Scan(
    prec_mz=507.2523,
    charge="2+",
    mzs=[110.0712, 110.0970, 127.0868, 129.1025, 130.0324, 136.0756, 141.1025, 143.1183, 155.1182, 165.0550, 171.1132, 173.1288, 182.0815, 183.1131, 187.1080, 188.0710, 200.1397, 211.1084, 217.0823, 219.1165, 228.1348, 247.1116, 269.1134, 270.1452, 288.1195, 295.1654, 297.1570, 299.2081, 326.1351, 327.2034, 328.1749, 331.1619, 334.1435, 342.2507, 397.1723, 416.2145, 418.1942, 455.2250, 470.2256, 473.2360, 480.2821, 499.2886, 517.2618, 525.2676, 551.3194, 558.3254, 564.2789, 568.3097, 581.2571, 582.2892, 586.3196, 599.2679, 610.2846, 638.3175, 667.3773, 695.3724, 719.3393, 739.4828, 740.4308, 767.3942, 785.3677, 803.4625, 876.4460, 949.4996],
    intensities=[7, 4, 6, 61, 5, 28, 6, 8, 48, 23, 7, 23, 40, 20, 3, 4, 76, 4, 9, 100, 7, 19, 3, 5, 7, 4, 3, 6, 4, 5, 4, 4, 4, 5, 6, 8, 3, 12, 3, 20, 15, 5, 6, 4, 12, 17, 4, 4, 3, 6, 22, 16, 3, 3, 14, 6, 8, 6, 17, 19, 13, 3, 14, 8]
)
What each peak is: 182.0815 y1, 295.1654 y2, 480.2821 y4, 551.3194 y5, 767.3942 y7, 247.1116 b2, 334.1435 b3, 719.3393 b7, 183.1131 b2-CH4SO, 270.1452 b3-CH4SO, 470.2256 b5-CH4SO, 219.1165 a2, 288.1195 int SEA, 299.2081 int KGI, 416.2145 int SEAK, 136.0756 imm(Y)
Possible identities:
#1 M(ox)VSEAKGIY (confidence 0.99)
Calculated mass: 1012.4899 Da; Mass error: +0.1 ppm; Explained intensity: 35%; Backbone bonds with an ion: 6 of 8; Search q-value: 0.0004; Protein: Synaptonemal complex protein 4 (syp-4, Q9N5K3); Location: 51-59; Species: Caenorhabditis elegans; Specificity: one end was not made by the enzyme; Residues the ladder does not order: M1-V2, K6-G7

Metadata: organism=Caenorhabditis elegans. Experimental condition: strain: syp-4::ha(ie29); gfp::cosa-1(meIs8); genotype: HA-tagged SYP-4, GFP-tagged COSA-1; material: meiotic nuclei from germline; time: young adult (48 hours after L1); medium: peptone-enriched nematode growth medium with E. coli OP50; treatment: bait: anti-HA antibody (SYP-4::HA); extract: anti-HA immunoprecipitation, in-gel digestion. Digestion protease: chymotrypsin.